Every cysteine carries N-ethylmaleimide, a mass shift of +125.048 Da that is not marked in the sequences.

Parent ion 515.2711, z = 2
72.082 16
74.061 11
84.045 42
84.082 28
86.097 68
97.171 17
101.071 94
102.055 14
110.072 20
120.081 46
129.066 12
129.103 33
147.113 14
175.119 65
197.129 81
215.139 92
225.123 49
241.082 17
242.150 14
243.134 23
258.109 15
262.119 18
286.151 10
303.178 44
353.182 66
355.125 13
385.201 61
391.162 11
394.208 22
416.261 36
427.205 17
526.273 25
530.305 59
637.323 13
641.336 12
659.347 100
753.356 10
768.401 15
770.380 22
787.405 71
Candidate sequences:
* ELQENLQR - 0.99
Modifications: none; Bond coverage: 6 of 7; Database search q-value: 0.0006; Protein: Toutatis, isoform E (tou, A8DYA3); Protein positions: 2215-2222; Protein's organism: Drosophila melanogaster; Neutral mass: 1028.528 Da; Residues the ladder does not order: E1-L2
Labelled peaks: {"y5": 659.35, "Imm-Q": 101.07, "a2": 215.14, "y6": 787.41, "Imm-L/I": 86.10, "b3-H2O": 353.18, "y1": 175.12, "y6-H2O++": 385.20, "y4": 530.31, "b2-H2O": 225.12, "y2": 303.18, "Imm-E-H2O": 84.05, "y3": 416.26, "b2": 243.13, "y6-NH3": 770.38, "y6++": 394.21, "int. QE": 258.11, "int. LQ": 242.15, "a1": 102.06, "y5-H2O": 641.34, "y2-NH3": 286.15}
Likely also present: FNEIVHDR (2+), giving b2 262.12, b3 391.16, y3 427.21, y4 526.27, y6 768.40

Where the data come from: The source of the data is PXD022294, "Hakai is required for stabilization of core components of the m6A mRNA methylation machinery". Sample species: Drosophila melanogaster. The sample: strain: S2R+; material: cells; genotype: control knockdown (lacZ dsRNA). The digest was prepared with trypsin. MS instrument: Q Exactive Plus | fragmentation: HCD.